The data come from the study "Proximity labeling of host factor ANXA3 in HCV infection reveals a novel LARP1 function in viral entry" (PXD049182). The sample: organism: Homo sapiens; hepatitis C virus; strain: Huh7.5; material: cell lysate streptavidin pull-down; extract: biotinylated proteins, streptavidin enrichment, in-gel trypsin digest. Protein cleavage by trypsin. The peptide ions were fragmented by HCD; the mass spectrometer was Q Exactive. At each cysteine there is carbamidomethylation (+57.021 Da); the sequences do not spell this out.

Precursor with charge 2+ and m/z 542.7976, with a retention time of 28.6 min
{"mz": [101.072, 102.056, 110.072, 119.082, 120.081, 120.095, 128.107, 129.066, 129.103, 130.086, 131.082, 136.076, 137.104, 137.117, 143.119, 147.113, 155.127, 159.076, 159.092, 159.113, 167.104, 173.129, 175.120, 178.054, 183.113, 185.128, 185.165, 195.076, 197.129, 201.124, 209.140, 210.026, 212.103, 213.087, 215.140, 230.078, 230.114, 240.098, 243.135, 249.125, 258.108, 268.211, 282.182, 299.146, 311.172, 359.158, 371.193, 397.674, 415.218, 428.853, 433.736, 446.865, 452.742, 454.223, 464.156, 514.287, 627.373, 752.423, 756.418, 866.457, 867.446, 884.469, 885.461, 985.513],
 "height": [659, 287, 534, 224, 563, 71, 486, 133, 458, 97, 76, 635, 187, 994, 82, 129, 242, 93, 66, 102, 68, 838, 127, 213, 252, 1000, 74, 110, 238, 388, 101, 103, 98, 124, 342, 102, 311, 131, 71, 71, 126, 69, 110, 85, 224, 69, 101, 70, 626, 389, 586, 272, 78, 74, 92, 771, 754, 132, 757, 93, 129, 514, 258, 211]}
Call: VTQEIVTER(+10)
Reliability: 99%
Molecular formula: C39[13C]6H79N9[15N]4O17; Precursor error: +0.6 ppm; Intensity explained: 53%; Backbone bonds with an ion: 7 of 8; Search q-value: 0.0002; Order not shown by the fragments: T7-E8
Peak annotations: 185.128 y1 | 173.129 a2 | 514.287 y4 | 756.418 y6 | 627.373 y5 | 101.072 Imm-Q | 415.218 y3 | 433.736 y7-H2O++ | 884.469 y7 | 201.124 b2 | 215.140 internal EI-CO | 230.114 internal TQ | 102.056 Imm-E | 183.113 b2-H2O | 311.172 b3-H2O | 985.513 y8 | 240.098 internal QE-H2O | 867.446 y7-NH3 | 258.108 internal QE | 371.193 internal QEI | 212.103 internal TQ-H2O | 866.457 y7-H2O | 243.135 internal EI | 359.158 internal TQE